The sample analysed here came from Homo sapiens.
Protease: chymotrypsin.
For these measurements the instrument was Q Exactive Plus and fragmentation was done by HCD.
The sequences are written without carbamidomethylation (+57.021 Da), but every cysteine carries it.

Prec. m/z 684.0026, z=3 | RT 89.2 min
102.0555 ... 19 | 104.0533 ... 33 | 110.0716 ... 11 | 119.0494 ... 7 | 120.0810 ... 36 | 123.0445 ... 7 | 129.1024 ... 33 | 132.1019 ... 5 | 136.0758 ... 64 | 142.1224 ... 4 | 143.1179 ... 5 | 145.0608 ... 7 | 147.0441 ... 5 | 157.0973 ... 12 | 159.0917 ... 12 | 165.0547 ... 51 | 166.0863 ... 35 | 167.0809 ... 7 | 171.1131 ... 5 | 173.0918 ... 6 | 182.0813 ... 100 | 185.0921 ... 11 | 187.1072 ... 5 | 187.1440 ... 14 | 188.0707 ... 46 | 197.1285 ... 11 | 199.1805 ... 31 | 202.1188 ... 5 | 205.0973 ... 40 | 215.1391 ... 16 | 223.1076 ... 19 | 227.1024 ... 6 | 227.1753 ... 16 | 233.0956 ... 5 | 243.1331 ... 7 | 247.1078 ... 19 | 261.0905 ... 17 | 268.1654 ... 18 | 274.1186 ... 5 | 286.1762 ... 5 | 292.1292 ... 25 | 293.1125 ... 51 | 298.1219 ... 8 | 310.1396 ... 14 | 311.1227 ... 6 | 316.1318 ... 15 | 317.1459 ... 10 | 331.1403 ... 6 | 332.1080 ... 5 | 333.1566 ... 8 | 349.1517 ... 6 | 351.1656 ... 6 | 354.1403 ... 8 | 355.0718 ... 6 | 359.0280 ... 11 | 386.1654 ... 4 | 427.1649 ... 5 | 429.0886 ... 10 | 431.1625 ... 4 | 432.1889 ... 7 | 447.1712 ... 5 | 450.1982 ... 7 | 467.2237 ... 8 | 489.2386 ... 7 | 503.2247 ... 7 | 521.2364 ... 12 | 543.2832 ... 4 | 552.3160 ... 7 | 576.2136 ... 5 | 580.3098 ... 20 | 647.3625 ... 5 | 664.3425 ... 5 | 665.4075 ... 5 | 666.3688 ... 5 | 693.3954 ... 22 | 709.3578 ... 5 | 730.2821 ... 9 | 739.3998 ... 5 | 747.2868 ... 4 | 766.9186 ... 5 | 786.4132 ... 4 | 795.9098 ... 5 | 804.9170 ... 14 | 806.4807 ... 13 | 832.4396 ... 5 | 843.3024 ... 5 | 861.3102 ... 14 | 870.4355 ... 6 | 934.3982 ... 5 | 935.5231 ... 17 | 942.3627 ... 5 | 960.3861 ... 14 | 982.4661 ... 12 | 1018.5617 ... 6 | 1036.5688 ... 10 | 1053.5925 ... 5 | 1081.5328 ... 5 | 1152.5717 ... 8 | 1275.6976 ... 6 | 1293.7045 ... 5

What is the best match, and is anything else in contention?
ILTDHILETKEPSMMEY - firm

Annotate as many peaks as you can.
y1 182.08
y2 311.12
b2 227.18
b5 580.31
b6 693.40
b7 806.48
b8 935.52
b9 1036.57
b11 1293.70
b11(2+) 647.36
b13(2+) 739.40
b14(2+) 804.92
b15(2+) 870.44
y2-18 293.11
b9-18 1018.56
b11-18 1275.70
b14-18(2+) 795.91
a2 199.18
a5 552.32
internal PSM-18 298.12
internal PSM 316.13
internal TDH 354.14
internal PSMM 447.17
internal LTDH 467.22
internal PSMME 576.21
immonium E 102.06
immonium M 104.05
immonium H 110.07
immonium Y 136.08

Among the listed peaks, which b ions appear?
b2, b5, b6, b7, b8, b9, b11, b13, b14 and b15.

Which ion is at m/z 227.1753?
The peak at m/z 227.1753 is b2: the first 2 residues (IL), charge 1+.